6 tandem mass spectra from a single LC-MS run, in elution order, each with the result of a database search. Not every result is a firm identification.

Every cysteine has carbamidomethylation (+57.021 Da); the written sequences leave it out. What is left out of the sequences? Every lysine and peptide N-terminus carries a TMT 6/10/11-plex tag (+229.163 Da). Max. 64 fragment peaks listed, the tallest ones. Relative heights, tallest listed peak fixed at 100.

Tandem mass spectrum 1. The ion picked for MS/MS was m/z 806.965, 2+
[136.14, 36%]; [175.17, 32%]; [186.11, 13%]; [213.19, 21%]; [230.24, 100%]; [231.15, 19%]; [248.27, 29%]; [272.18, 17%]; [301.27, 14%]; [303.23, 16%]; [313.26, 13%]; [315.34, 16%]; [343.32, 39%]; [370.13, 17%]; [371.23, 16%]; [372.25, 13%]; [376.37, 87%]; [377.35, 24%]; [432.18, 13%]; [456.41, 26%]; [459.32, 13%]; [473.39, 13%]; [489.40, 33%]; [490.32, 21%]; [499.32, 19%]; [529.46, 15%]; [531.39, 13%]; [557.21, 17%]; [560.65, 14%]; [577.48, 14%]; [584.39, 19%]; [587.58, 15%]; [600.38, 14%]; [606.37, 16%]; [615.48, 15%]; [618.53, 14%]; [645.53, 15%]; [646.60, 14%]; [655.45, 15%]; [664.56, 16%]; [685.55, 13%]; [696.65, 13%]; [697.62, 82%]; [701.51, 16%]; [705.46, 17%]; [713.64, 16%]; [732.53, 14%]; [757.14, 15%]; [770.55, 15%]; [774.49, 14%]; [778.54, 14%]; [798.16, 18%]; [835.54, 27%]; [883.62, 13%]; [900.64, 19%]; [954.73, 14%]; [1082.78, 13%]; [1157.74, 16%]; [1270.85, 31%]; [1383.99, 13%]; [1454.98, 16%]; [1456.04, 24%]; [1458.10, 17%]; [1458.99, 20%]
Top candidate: LLQQ(deam)GLAQVEAGR
Posterior probability: 0.98
Share of listed intensity explained: 25%
From protein: Neurosecretory protein VGF (VGF, O15240)
Residues: 296-308
Protein's organism: Homo sapiens
Residues the ladder does not order: A11-G12
Peak identities: 175.17 is y1; 303.23 is y3; 315.34 is a1; 343.32 is b1; 432.18 is y4; 456.41 is b2; 531.39 is y5; 584.39 is b3; 685.55 is a4; 713.64 is b4; 770.55 is b5; 798.16 is parent-H2O 2+; 883.62 is b6; 900.64 is y9; 954.73 is b7; 1082.78 is b8; 1157.74 is y11; 1270.85 is y12

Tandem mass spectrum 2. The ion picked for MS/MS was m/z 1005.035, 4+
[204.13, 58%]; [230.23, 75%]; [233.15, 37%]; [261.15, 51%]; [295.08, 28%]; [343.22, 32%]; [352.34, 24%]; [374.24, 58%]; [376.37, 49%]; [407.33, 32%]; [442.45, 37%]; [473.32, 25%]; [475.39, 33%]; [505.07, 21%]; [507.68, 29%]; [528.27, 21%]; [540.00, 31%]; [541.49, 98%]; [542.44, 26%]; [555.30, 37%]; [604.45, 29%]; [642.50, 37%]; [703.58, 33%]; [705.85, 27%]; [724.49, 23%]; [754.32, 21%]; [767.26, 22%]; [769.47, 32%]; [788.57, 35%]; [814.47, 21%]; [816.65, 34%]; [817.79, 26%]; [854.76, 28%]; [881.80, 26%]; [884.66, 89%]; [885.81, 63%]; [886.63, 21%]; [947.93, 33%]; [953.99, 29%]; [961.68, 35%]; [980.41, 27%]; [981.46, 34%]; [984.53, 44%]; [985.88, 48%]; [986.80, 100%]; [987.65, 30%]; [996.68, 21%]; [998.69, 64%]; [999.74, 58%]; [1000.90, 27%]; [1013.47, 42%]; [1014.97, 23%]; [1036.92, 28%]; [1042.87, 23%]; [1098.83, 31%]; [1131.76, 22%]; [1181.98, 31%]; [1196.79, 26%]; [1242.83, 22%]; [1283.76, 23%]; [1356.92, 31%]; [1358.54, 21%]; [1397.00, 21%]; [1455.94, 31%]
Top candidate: VLVTNGANVNAQSQNGFTPLYMAAQENHLEVVK selected as M+2
Posterior probability: 0.70
Alternatives: VLVTN(deam)GANVNAQSQNGFTPLYMAAQENHLEVVK selected as M+1 (prob. 0.15)
The extra dalton could be deamidation or an isotope peak.
Peak identities (best match): 352.34 is y4 2+; 376.37 is y1; 442.45 is b2; 475.39 is y2; 541.49 is b3; 542.44 is b3 13C; 642.50 is b4; 703.58 is y4; 816.65 is y5; 884.66 is b7; 885.81 is b7 13C; 998.69 is b8; 1036.92 is y16 2+; 1196.79 is y8

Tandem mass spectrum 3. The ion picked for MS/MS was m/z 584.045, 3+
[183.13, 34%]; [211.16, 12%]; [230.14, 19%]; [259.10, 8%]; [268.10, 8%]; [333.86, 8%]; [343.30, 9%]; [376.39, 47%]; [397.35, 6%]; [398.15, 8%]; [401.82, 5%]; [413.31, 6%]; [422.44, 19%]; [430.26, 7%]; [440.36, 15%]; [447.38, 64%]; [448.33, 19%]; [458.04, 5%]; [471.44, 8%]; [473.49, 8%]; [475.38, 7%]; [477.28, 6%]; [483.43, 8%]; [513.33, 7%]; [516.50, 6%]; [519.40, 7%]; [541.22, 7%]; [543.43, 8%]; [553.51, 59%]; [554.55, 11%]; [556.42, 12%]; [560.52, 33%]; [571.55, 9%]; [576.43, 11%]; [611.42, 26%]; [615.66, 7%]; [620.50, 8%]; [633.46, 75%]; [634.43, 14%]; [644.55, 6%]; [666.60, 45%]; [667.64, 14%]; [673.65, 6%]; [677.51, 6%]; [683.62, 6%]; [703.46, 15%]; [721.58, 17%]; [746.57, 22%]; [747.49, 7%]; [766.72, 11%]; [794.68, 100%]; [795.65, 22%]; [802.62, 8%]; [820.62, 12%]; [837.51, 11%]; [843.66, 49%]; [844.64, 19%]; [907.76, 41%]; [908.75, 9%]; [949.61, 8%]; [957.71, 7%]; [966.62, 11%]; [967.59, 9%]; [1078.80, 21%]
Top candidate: PLLLQLPIGEAK
Posterior probability: 0.99
Share of listed intensity explained: 60%
From protein: Ribosome-releasing factor 2, mitochondrial (GFM2, Q969S9)
Residues: 219-230
Protein's organism: Homo sapiens
Residues the ladder does not order: P1-L2
Peak identities: 376.39 is y1; 413.31 is y6-H2O 2+; 422.44 is b2-H2O or y6 2+; 440.36 is b2; 447.38 is y2; 448.33 is y2 13C; 553.51 is b3; 554.55 is b3 13C; 576.43 is y3; 633.46 is y4; 634.43 is y4 13C; 666.60 is b4; 667.64 is b4 13C; 746.57 is y5; 747.49 is y5 13C; 794.68 is b5; 795.65 is b5 13C; 843.66 is y6; 844.64 is y6 13C; 907.76 is b6; 908.75 is b6 13C

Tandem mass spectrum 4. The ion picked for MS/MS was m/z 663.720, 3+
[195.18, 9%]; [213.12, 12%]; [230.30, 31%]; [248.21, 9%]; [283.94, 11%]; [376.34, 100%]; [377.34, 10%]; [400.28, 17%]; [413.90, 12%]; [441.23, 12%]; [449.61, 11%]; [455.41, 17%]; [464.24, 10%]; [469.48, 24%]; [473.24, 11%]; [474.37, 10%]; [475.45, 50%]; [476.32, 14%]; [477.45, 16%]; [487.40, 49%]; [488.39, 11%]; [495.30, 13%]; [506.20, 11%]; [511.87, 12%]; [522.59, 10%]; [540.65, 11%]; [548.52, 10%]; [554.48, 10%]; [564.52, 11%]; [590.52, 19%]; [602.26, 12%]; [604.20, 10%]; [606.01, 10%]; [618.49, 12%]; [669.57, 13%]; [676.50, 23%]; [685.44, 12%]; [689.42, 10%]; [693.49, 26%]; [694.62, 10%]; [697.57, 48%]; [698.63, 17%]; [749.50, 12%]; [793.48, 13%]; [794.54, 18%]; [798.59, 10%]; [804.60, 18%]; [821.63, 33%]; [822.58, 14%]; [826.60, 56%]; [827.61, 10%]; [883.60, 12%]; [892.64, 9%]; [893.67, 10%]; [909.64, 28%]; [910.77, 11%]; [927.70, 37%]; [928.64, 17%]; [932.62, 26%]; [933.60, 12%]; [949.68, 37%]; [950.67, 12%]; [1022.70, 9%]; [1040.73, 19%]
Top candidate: GLSPLETLQQW(diox)VK
Posterior probability: 0.90
Share of listed intensity explained: 63%
From protein: Tonsoku-like protein (TONSL, Q96HA7)
Residues: 631-643
Protein's organism: Homo sapiens
Residues the ladder does not order: G1-L2, P4-L5
Peak identities: 376.34 is y1; 377.34 is y1 13C; 400.28 is b2; 413.90 is b6 2+; 455.41 is b7-H2O 2+; 475.45 is y2; 476.32 is y2 13C; 487.40 is b3; 488.39 is b3 13C; 669.57 is a5; 676.50 is y3-NH3; 693.49 is y3; 694.62 is y3 13C; 697.57 is b5; 698.63 is b5 13C; 821.63 is y4; 822.58 is y4 13C; 826.60 is b6; 827.61 is b6 13C; 909.64 is b7-H2O; 910.77 is b7-H2O 13C; 927.70 is b7; 928.64 is b7 13C; 932.62 is y5-NH3; 933.60 is y5-NH3 13C; 949.68 is y5; 950.67 is y5 13C; 1022.70 is b8-H2O; 1040.73 is b8

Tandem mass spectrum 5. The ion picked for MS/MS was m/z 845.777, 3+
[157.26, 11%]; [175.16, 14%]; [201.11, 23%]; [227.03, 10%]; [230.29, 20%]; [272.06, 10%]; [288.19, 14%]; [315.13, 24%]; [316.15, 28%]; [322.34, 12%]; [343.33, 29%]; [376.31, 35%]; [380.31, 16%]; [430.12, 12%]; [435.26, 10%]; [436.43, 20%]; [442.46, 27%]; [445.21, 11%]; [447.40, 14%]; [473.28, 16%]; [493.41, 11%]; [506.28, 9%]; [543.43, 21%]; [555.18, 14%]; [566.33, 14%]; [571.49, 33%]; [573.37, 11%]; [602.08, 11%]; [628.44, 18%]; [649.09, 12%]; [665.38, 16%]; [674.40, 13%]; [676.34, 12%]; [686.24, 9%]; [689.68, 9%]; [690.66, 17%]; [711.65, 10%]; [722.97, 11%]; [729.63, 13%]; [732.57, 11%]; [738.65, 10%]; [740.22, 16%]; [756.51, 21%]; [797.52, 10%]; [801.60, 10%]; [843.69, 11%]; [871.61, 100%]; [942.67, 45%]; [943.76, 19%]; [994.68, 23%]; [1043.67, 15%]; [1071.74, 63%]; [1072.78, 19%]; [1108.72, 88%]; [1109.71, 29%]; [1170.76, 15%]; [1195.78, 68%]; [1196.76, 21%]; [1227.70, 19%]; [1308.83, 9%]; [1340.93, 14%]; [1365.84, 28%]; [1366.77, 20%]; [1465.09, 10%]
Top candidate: IVEGQDAEVGLSPW(diox)QVMLFR
Posterior probability: 0.85
Share of listed intensity explained: 62%
From protein: Prothrombin (F2, P00735)
Residues: 367-386
Protein's organism: Bos taurus
Residues the ladder does not order: P13-Q15
Peak identities: 157.26 is y1-H2O; 175.16 is y1; 322.34 is y2; 343.33 is b1; 435.26 is y3; 442.46 is b2; 543.43 is a3; 566.33 is y4; 571.49 is b3; 628.44 is b4; 665.38 is y5; 738.65 is b5-H2O; 756.51 is b5; 797.52 is y13 2+; 871.61 is b6; 942.67 is b7; 943.76 is b7 13C; 1043.67 is a8; 1071.74 is b8; 1072.78 is b8 13C; 1108.72 is y8; 1109.71 is y8 13C; 1170.76 is b9; 1195.78 is y9; 1196.76 is y9 13C; 1227.70 is b10; 1308.83 is y10; 1340.93 is b11; 1365.84 is y11; 1366.77 is y11 13C

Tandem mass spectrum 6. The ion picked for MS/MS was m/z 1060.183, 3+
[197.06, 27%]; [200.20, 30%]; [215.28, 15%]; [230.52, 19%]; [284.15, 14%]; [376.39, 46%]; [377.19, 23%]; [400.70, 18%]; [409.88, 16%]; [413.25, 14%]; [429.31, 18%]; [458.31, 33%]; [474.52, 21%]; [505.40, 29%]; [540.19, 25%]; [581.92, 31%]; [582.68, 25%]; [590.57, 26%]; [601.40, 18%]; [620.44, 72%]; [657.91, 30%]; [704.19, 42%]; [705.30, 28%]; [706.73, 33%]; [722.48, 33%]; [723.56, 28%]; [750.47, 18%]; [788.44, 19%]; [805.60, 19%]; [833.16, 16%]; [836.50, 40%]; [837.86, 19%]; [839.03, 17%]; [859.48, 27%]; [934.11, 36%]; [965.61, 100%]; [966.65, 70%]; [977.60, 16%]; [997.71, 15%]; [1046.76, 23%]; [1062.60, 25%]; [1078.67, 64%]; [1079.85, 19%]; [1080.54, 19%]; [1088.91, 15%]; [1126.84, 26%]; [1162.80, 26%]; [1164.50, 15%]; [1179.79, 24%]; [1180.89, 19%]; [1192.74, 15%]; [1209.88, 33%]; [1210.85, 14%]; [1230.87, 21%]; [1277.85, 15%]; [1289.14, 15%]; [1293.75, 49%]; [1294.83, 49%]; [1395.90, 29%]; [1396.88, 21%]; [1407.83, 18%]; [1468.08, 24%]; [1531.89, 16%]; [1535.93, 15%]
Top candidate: FQDSEEITNIELADAFEQM(ox)W(diox)QK
Posterior probability: 0.90
Share of listed intensity explained: 41%
From protein: GPI-anchor transamidase (PIGK, Q92643)
Residues: 172-193
Protein's organism: Homo sapiens
Residues the ladder does not order: F1-Q2, S4-E5, L12-E17, Q18-M19, W20-Q21
Peak identities: 376.39 is y1; 505.40 is b2; 590.57 is b8 2+; 620.44 is b3; 704.19 is b10 2+; 722.48 is y3; 836.50 is b5; 965.61 is b6; 966.65 is b6 13C; 997.71 is y5; 1078.67 is b7; 1079.85 is b7 13C; 1179.79 is b8; 1180.89 is b8 13C; 1293.75 is b9; 1294.83 is b9 13C; 1535.93 is b11

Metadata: Species sampled: Homo sapiens. Proteins were digested with trypsin. Fragmentation by HCD; spectra measured on Orbitrap Fusion. Fragment masses are of low resolution, good to about 0.5 m/z.